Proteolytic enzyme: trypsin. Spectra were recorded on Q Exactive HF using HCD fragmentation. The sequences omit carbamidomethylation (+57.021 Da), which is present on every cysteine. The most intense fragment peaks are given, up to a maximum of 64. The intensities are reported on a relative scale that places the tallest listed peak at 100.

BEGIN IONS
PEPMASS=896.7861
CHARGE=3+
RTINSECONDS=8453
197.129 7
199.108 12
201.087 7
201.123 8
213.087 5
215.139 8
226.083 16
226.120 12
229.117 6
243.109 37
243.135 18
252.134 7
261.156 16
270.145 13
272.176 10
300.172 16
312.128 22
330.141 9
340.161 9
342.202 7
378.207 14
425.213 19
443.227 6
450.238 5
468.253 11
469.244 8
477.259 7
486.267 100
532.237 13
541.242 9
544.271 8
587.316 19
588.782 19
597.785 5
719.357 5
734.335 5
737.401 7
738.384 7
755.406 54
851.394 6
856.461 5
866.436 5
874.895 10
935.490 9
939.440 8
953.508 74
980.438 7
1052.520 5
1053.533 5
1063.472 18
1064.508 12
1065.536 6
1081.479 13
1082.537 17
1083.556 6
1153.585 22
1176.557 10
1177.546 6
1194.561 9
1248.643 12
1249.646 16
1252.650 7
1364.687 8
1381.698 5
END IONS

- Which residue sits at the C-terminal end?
  That is lysine (K).

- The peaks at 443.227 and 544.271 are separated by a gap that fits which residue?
  The residue matching the gap of 101.044 is threonine (T), residue mass 101.048.

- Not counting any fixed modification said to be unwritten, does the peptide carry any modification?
  Modifications to report: none.

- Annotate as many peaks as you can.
  int IT-H2O = 197.129, int PT = 199.108, int AE = 201.087, int SI = 201.123, int IT = 215.139, b2-NH3 = 226.083, int PQ = 226.120, int EV = 229.117, b2 = 243.109, int LE = 243.135, int TPA-H2O = 252.134, y2 = 261.156, int TPA = 270.145, b3-H2O = 312.128, b3 = 330.141, int PQN = 340.161, int LEV = 342.202, y7^2 = 378.207, b4-H2O = 425.213, b4 = 443.227, y9-H2O^2 = 468.253, y4-NH3 = 469.244, y9^2 = 477.259, y4 = 486.267, b5 = 544.271, y5 = 587.316, y7-H2O = 737.401, y7-NH3 = 738.384, y7 = 755.406, b8 = 851.394, y8 = 856.461, y9-H2O = 935.490, y9 = 953.508, b9 = 980.438, b10-H2O = 1063.472, y10-NH3 = 1065.536, b10 = 1081.479, y10 = 1082.537, y11 = 1153.585, b11-H2O = 1176.557, b11-NH3 = 1177.546, b11 = 1194.561, y12 = 1252.650, y13-NH3 = 1364.687, y13 = 1381.698

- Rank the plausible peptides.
  NQSITSGYETILEVAEPTPATPQNK [very strong, 99%]

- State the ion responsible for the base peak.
  m/z 486.267 corresponds to y4, i.e. the last 4 residues (PQNK), charge 1+.

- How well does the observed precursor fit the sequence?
  Error +2.8 ppm vs. calculated m/z 896.7836.

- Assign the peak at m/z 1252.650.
  That's y12 at m/z 1252.650, in other words the last 12 residues (VAEPTPATPQNK), charge 1+.

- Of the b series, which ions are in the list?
  b2, b3, b4, b5, b8, b9, b10 and b11.